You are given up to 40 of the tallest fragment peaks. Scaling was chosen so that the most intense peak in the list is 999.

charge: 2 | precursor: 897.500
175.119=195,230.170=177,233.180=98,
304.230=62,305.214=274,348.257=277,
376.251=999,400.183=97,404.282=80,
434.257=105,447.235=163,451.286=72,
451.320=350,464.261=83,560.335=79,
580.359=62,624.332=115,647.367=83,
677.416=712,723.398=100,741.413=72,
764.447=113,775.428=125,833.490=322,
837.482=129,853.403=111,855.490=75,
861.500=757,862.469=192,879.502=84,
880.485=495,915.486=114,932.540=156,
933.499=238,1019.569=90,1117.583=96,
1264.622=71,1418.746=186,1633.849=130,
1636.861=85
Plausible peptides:
* [TMTpro]-APSSQSAPSPEK[TMTpro]	very high
Mods: a TMTpro tag on the N-terminus and a TMTpro tag on K12
Theoretical neutral mass: 1792.9816 Da
Share of listed intensity explained: 61%
Bond coverage: 10 of 11
Taxon: Mus musculus
Measured neutral mass: 1792.985 Da
Ions assigned:
whole tag: 305.214
a1: 348.257
b1: 376.251
int PSSQ: 400.183
y1: 451.320
b3: 560.335
y2: 580.359
b4: 647.367
y3: 677.416
y4: 764.447
b5: 775.428
y5: 861.500
b7-H2O: 915.486
y6: 932.540
b7: 933.499
y7: 1019.569
b9: 1117.583
y11: 1418.746

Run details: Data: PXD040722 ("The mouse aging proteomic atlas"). Sample from Mus musculus. Recorded for this sample: strain: C57BL/6J; genotype: wild type; mixed in run: ages 6, 15, 24 and 30 months. Digestion: trypsin. Run on Orbitrap Fusion Lumos.